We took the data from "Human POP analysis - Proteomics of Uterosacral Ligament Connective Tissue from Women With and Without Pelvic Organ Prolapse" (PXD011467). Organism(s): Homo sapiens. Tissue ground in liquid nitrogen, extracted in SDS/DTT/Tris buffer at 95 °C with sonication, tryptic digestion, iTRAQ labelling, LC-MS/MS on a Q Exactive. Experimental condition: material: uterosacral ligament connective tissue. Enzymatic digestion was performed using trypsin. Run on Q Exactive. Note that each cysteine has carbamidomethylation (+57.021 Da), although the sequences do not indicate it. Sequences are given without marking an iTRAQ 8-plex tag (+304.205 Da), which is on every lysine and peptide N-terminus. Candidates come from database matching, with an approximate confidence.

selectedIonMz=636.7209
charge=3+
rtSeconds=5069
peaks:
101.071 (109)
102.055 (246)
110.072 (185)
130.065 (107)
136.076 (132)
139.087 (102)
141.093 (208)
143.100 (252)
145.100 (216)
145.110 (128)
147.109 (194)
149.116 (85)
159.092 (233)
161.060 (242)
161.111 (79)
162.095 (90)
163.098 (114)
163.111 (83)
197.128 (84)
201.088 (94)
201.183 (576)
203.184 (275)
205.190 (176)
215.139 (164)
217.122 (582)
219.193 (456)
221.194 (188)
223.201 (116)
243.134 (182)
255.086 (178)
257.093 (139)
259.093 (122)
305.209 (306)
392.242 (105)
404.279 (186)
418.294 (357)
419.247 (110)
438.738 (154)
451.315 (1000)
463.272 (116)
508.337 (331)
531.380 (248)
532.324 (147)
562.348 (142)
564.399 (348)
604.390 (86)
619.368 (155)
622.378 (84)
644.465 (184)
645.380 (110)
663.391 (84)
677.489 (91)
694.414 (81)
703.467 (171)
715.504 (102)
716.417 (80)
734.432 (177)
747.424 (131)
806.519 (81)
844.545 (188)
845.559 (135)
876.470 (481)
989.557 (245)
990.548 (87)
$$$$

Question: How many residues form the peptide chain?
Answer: Length: 11 residues.

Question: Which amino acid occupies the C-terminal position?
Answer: Lysine, written K.

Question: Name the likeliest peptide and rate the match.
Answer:
1) NLSQEIIELLK - high, 99%

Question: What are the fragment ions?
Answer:
* 451.315 = y1
* 564.399 = y2
* 677.489 = y3
* 806.519 = y4
* 419.247 = b1
* 619.368 = b3
* 747.424 = b4
* 876.470 = b5
* 989.557 = b6
* 508.337 = y6-NH3²⁺
* 101.071 = Imm-Q
* 102.055 = Imm-E
* 305.209 = tag ion

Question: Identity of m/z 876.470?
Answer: m/z 876.470, ion b5, the first 5 residues (NLSQE), charge 1+.

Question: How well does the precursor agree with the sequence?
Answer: m/z (calc) = 636.7257; error = -7.5 ppm.